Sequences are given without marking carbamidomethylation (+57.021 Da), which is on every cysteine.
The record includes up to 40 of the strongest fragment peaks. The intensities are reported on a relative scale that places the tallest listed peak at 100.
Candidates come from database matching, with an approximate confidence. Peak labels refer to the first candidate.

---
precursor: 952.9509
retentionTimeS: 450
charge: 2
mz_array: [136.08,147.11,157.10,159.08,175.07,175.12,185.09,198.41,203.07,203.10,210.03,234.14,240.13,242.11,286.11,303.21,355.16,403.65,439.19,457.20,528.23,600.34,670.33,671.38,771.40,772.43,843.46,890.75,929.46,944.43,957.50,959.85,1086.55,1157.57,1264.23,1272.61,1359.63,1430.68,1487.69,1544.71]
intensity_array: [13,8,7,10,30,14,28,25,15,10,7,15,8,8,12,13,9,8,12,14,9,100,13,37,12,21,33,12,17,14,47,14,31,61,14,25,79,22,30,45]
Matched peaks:
| m/z | ion |
|---|---|
| 159.08 | b2 |
| 175.07 | internal SD-CO |
| 175.12 | y1 |
| 185.09 | internal TT-H2O |
| 203.07 | internal SD |
| 203.10 | internal TT |
| 240.13 | internal APA |
| 242.11 | b3-H2O |
| 303.21 | y2 |
| 457.20 | b6-H2O |
| 528.23 | b7-H2O |
| 600.34 | y5 |
| 671.38 | y6 |
| 772.43 | y7 |
| 843.46 | y8 |
| 944.43 | parent-NH3^2 |
| 957.50 | y9 |
| 1086.55 | y10 |
| 1157.57 | y11 |
| 1272.61 | y12 |
| 1359.63 | y13 |
| 1430.68 | y14 |
| 1487.69 | y15 |
| 1544.71 | y16 |
Putative peptide: ASTTGGASDAENATAPAEKR
Estimated confidence: 99%
Lower-ranked matches: none
PTMs: none; Chemical formula: C75H125N25O33; Theoretical neutral mass: 1903.8872 Da; Cleavages seen: 15 of 19; Specificity: one end was not made by the enzyme

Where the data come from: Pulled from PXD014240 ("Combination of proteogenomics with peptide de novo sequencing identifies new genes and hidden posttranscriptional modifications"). Sample origin: Sordaria macrospora. Sample details: strain: R19027 (wild type); genotype: wild type; genome: PRJNA391581; material: mycelium; time: 7 days; medium: BMM liquid medium; method: trypsin digestion, pH 8. Peptides were generated by digestion with trypsin.